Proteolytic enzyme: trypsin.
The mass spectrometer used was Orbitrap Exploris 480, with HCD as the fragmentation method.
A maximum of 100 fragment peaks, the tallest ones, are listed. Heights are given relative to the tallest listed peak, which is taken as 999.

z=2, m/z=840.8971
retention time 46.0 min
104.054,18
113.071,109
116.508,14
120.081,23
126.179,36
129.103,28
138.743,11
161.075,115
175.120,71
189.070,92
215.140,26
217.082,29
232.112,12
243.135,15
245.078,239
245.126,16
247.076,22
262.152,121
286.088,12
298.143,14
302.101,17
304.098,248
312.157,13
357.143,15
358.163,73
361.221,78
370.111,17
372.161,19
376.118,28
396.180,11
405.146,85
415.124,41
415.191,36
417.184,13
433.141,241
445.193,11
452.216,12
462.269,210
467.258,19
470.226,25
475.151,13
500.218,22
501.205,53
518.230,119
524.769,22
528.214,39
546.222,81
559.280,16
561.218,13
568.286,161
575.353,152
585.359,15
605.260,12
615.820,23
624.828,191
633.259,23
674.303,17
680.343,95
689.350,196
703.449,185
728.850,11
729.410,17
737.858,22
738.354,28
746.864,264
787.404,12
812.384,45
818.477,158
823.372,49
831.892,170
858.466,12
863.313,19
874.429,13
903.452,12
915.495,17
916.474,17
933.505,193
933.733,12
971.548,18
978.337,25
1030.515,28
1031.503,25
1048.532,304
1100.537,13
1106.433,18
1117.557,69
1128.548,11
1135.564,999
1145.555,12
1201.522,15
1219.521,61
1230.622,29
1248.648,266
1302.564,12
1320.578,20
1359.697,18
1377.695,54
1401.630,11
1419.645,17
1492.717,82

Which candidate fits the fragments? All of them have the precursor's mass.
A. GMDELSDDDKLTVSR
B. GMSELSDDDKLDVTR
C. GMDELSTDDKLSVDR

GMDELSDDDKLTVSR, listed as A.

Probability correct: 99%
Labelled peaks:
ion	m/z
imm. M	104.054
a2	161.075
y1	175.120
b2	189.070
LT internal	215.140
DE-CO internal	217.082
EL internal	243.135
DE internal	245.078
y2-NH3	245.126
MD internal	247.076
y2	262.152
b3-H2O	286.088
b3	304.098
DEL internal	358.163
y3	361.221
MDE internal	376.118
a4	405.146
b4	433.141
DELS internal	445.193
y4	462.269
y8++	467.258
a5	518.230
y9++	524.769
b5-H2O	528.214
b5	546.222
y10-H2O++	559.280
y10++	568.286
y5	575.353
a6	605.260
y11-H2O++	615.820
y11++	624.828
b6	633.259
y12-H2O++	680.343
y12++	689.350
y6	703.449
y13-H2O++	737.858
y13-NH3++	738.354
y13++	746.864
y14++	812.384
y7	818.477
p-H2O++	831.892
b8	863.313
y8-H2O	915.495
y8-NH3	916.474
y8	933.505
b9	978.337
y9-H2O	1030.515
y9-NH3	1031.503
y9	1048.532
b10	1106.433
y10-H2O	1117.557
y10	1135.564
b11	1219.521
y11	1248.648
b12-H2O	1302.564
b12	1320.578
y12	1377.695
b13-H2O	1401.630
b13	1419.645
y13	1492.717